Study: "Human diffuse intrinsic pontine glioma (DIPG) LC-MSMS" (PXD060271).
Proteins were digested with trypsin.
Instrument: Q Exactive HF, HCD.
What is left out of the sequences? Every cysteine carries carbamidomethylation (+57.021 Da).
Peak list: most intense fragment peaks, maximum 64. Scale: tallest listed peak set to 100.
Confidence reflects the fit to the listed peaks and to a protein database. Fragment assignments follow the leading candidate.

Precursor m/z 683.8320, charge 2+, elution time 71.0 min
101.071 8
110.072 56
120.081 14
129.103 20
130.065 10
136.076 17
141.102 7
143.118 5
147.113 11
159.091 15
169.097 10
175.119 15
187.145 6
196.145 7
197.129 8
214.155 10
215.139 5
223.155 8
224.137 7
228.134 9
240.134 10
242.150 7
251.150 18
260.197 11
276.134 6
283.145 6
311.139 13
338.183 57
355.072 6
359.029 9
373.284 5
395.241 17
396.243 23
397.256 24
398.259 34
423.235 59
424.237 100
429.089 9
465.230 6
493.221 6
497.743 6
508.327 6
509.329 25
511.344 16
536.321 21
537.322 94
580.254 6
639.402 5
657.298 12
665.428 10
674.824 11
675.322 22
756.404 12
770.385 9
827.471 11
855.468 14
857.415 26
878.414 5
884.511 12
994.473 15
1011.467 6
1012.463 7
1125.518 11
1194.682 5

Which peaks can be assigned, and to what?
y1+ (175.119), y2+ (338.183), y5+ (657.298), y6+ (770.385), y7+ (857.415), y8+ (994.473), y8++ (497.743), y9+ (1125.518), b2+ (242.150), b2-H2O+ (224.137), b4-NH3+ (493.221), b5-NH3+ (580.254), b9-H2O+ (1011.467), b9-NH3+ (1012.463), a1+ (101.071), a2+ (214.155), precursor-H2O++ (674.824), precursor-NH3++ (675.322), Imm-H (110.072), Imm-F (120.081), Imm-Y (136.076)

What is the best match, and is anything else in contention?
QLMHSLFGDYR (very high, 99%)

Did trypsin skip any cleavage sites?
No site was missed.

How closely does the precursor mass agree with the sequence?
Expected m/z 683.8323; deviation -0.4 ppm.

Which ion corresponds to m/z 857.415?
m/z 857.415 represents y7+, namely the last 7 residues (SLFGDYR), charge 1+.